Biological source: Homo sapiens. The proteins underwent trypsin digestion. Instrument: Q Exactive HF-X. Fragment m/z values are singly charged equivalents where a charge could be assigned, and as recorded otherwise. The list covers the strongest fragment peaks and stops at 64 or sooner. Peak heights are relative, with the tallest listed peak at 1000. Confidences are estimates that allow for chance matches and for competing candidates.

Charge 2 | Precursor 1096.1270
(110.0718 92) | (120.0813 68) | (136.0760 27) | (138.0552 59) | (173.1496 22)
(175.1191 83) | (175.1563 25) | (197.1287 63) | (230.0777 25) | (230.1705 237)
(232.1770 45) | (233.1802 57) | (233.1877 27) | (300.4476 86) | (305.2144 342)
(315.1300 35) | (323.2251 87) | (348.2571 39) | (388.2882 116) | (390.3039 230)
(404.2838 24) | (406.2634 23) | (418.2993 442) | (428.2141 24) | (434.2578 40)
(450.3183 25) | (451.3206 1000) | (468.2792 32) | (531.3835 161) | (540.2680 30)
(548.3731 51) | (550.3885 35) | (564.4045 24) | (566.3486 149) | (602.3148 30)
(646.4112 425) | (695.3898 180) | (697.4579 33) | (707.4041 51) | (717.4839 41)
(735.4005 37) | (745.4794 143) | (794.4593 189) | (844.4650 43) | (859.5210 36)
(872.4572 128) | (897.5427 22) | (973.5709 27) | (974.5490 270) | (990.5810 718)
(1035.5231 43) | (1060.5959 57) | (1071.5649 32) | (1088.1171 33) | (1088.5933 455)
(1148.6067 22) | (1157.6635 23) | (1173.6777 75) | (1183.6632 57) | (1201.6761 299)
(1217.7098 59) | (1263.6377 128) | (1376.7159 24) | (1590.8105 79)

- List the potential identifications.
  (+304.21)-ILDVNDNIPVVEN(+0.98)K(+304.21) (0.99)

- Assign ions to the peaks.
  - y1, 451.3206
- y2, 566.3486
- y3, 695.3898
- y4, 794.4593
- y6, 990.5810
- y8, 1217.7098
- b1, 418.2993
- b2, 531.3835
- b3, 646.4112
- b4, 745.4794
- b5, 859.5210
- b6, 974.5490
- b7, 1088.5933
- b8, 1201.6761
- b7-NH3, 1071.5649
- b8-H2O, 1183.6632
- a1, 390.3039
- a4, 717.4839
- a7, 1060.5959
- a8, 1173.6777
- internal-PV, 197.1287
- internal-ND, 230.0777
- internal-PVVEN(+0.98), 540.2680
- tag ion, 305.2144